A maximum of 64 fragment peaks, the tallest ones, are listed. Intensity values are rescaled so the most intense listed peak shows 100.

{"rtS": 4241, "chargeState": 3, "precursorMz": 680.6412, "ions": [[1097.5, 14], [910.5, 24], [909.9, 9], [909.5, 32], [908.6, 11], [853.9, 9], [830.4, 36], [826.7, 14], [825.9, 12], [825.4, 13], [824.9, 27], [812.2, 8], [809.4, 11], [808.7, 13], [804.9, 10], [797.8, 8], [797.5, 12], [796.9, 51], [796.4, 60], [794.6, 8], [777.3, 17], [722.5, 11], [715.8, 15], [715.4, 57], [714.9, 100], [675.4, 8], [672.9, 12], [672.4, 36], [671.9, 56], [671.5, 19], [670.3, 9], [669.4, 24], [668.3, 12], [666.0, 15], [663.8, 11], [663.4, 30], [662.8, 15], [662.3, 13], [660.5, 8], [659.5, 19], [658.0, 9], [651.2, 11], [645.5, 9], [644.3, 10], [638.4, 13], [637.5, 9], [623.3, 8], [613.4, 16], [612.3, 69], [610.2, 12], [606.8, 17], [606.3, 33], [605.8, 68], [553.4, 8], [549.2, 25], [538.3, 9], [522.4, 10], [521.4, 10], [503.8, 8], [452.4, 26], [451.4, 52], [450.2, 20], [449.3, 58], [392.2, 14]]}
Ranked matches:
1. (tmtpro)-SETGEC(cam)ELFAYGGC(cam)R: 99%
Formula: C79[13C]7H131N21[15N]2O30S2; Precursor error: -1.5 ppm; Matched intensity: 37%; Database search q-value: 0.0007; Protein's organism: Macaca mulatta; Neutral mass: 2038.902 Da; Peptide ends: one end was not made by the enzyme; Order taken from the database: S1-E2, T3-E7, F9-A10, G12-R15
Peak assignments: y4+ at 449.3; y5+ at 612.3; y7+ at 830.4; b2+ at 521.4; b7+ at 1097.5; b7++ at 549.2; b8++ at 605.8; b10++ at 714.9; b11++ at 796.4; y3+ or b1+ at 392.2; y14++ or b12++ at 824.9; y4+ isotope at 450.2; y5+ isotope at 613.4

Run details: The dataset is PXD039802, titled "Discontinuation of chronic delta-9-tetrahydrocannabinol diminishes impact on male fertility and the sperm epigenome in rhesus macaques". Sample: Macaca mulatta. Sample details: run type: fraction series; material: seminal fluid; mixed conditions: pre-THC, moderate THC, heavy THC and post-discontinuation samples plus pooled reference. Proteins were subjected to digestion with trypsin. Data acquired on Orbitrap Fusion. Fragment tolerance: 0.5 m/z.